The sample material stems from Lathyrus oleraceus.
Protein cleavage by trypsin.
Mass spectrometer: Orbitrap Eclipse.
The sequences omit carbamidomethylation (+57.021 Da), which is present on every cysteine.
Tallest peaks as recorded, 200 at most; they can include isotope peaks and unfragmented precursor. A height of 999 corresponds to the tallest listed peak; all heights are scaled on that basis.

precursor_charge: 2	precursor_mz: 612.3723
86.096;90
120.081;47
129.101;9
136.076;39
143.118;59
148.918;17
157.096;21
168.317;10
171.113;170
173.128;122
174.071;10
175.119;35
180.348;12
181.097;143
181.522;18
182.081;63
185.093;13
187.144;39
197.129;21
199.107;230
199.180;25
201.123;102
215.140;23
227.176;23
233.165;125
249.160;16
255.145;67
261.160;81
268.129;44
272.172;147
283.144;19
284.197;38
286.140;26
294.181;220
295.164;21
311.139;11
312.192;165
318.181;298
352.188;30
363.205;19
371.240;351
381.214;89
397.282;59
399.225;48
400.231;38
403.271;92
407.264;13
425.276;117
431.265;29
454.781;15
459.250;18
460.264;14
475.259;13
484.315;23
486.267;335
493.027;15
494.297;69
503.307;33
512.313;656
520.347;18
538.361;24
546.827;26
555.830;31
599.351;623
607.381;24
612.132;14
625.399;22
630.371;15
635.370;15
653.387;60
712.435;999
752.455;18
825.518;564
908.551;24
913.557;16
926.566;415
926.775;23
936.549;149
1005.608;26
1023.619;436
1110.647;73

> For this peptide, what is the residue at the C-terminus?
That is arginine (R).

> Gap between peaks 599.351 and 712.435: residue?
The residue matching the gap of 113.084 is leucine or isoleucine (L/I), residue mass 113.084.

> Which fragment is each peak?
y1 175.12 | y2 272.17 | y3 371.24 | y4 486.27 | y5 599.35 | y6 712.44 | y7 825.52 | y8 926.57 | y9 1023.62 | y10 1110.65 | y10++ 555.83 | b2 201.12 | b4 399.23 | y2-NH3 255.15 | y8-H2O 908.55 | y8-H2O++ 454.78 | y9-H2O 1005.61 | y9-H2O++ 503.31 | y10-H2O++ 546.83 | b4-H2O 381.21 | b5-H2O 494.30 | b6-H2O 607.38 | a2 173.13 | internal SP-CO 157.10 | internal PT-CO 171.11 | internal PT-H2O 181.10 | internal SP 185.09 | internal TI-CO 187.14 | internal VP 197.13 | internal PT 199.11 | internal IL-CO 199.18 | internal TI 215.14 | internal IL 227.18 | internal SPT-H2O 268.13 | internal SPT 286.14 | internal PTI-H2O 294.18 | internal PTI 312.19 | internal PTIL 425.28 | internal PTILL 538.36 | internal PTILLD 653.39 | imm L/I 86.10

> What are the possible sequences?
ISPTILLDVPR (0.99)

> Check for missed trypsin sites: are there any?
The peptide contains none.

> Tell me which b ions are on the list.
b2 and b4.